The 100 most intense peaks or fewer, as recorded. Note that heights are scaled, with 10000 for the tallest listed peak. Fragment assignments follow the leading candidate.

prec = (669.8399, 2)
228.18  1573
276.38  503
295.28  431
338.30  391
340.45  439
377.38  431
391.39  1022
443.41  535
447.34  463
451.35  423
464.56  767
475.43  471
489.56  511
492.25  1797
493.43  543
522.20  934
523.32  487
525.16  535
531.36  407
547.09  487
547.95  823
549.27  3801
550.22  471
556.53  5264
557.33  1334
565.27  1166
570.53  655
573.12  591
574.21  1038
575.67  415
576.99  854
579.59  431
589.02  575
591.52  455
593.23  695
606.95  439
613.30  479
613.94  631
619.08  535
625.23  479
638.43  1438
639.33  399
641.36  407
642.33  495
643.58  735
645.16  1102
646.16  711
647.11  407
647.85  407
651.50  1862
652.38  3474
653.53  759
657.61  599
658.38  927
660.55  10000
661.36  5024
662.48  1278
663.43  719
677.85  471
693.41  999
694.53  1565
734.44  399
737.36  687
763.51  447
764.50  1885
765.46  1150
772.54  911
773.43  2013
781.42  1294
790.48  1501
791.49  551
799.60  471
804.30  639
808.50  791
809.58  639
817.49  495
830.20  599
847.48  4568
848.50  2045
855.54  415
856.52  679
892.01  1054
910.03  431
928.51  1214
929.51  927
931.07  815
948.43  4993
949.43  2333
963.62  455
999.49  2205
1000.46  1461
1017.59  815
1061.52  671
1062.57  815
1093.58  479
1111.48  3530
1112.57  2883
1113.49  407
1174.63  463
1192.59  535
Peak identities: 377.38 = y3, 790.48 = y7, 847.48 = y8, 948.43 = y9, 1111.48 = y10, 556.53 = y10^2+, 613.30 = y11^2+, 228.18 = b2, 1061.52 = b10, 1192.59 = b11, 1093.58 = y10-18, 1174.63 = b11-18, 492.25 = y4 or b4, 549.27 = y5 or b5, 773.43 = b7-17 or y7-17, 660.55 = precursor-18^2+, 791.49 = y7 iso1, 848.50 = y8 iso1, 949.43 = y9 iso1, 1112.57 = y10 iso1
Candidates, best first:
1) LNYTGQLGDVMK	very strong, 99%
PTMs: none | Elemental formula: C58H95N15O19S | Monoisotopic mass: 1337.6649 Da | Bonds covered: 8 of 11 | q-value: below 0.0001 | Measured neutral mass: 1337.665 Da | Order not shown by the fragments: Q6-D9

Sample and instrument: Species listed for the study: Bathymodiolus thermophilus and Bathymodiolus azoricus. Experimental condition: material: gill tissue. Digestion protease: trypsin. Expect fragment mass errors of up to 0.5 m/z.